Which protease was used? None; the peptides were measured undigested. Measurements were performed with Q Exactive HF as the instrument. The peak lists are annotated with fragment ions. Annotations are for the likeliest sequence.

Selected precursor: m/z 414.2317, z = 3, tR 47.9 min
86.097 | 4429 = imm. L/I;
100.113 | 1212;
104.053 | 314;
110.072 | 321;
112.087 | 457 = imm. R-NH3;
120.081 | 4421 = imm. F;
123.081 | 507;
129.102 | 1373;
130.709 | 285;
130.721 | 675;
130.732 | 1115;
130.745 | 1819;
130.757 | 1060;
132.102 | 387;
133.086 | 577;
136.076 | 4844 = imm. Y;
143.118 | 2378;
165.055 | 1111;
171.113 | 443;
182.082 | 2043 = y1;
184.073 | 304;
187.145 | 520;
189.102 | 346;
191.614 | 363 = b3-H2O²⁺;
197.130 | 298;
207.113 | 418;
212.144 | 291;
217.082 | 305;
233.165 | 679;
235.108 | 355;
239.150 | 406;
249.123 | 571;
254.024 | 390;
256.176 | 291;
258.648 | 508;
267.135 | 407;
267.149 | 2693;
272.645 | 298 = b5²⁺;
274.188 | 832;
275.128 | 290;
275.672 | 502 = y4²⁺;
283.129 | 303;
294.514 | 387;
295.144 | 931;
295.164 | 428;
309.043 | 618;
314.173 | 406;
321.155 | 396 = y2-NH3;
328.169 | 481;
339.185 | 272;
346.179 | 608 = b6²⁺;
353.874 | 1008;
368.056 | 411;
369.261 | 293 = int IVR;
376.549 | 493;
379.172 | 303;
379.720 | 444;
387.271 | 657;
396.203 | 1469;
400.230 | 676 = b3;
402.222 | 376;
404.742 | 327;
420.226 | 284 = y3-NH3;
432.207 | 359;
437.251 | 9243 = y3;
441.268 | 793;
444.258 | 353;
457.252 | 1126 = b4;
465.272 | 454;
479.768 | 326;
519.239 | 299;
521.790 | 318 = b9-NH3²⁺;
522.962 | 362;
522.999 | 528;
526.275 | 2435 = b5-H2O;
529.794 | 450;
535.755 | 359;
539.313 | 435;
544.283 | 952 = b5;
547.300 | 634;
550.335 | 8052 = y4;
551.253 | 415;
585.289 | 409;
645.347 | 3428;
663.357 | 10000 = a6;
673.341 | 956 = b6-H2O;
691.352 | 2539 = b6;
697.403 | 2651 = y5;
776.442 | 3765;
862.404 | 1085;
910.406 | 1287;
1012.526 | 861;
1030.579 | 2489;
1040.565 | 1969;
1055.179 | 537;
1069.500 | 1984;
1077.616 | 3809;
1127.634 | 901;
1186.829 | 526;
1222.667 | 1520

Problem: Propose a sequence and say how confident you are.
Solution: RKDGSFIVRY, 0.99